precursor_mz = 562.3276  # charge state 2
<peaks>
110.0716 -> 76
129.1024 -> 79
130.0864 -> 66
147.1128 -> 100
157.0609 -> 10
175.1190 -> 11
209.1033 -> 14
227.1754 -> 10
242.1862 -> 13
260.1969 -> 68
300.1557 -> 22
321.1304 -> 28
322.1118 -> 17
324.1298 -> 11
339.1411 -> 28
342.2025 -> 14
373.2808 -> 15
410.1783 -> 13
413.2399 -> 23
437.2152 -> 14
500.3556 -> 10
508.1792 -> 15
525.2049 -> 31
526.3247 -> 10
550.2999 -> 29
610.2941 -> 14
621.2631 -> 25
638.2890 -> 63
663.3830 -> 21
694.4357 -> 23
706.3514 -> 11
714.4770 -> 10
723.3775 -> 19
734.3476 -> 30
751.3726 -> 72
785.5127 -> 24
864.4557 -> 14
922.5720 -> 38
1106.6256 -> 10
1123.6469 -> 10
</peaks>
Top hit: SNHADLLILK, very high
Mods: none
Elemental formula: C50H86N14O15
Precursor error: +0.8 ppm
Explained intensity: 88%
Bond coverage: 8 of 9
Protein: 26S proteasome non-ATPase regulatory subunit 1 (LOC118267453, A0A2H1W0Q6)
Protein positions: 348-357
Measured neutral mass: 1122.641 Da
Residues whose order the peaks leave open: S1-N2
Marked peaks: 110.0716 -> imm H | 129.1024 -> y1-H2O | 130.0864 -> y1-NH3 | 147.1128 -> y1 | 209.1033 -> internal HA | 227.1754 -> internal LL | 242.1862 -> y2-H2O | 260.1969 -> y2 | 300.1557 -> internal ADL | 321.1304 -> b3-H2O | 322.1118 -> b3-NH3 | 324.1298 -> internal HAD | 339.1411 -> b3 | 342.2025 -> internal DLL | 373.2808 -> y3 | 410.1783 -> b4 | 413.2399 -> internal ADLL | 437.2152 -> internal HADL | 508.1792 -> b5-NH3 | 525.2049 -> b5 | 610.2941 -> a6 | 621.2631 -> b6-NH3 | 638.2890 -> b6 | 714.4770 -> y6 | 723.3775 -> a7 | 734.3476 -> b7-NH3 | 751.3726 -> b7 | 785.5127 -> y7 | 864.4557 -> b8 | 922.5720 -> y8 | 1123.6469 -> precursor

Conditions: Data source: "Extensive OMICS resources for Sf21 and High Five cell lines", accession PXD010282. Species listed for the study: Spodoptera frugiperda and Trichoplusia ni. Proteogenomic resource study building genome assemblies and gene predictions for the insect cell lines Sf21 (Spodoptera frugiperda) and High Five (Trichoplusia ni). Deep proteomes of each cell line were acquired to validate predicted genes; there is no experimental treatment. The sample: strain: Sf21; material: cells; extract: tryptic peptides, high pH reversed-phase prefractionated; method: MaxQuant Andromeda peak list, HCD FTMS. Protease used: trypsin. Where isotope peaks gave a fragment's charge, it was converted to its singly charged m/z.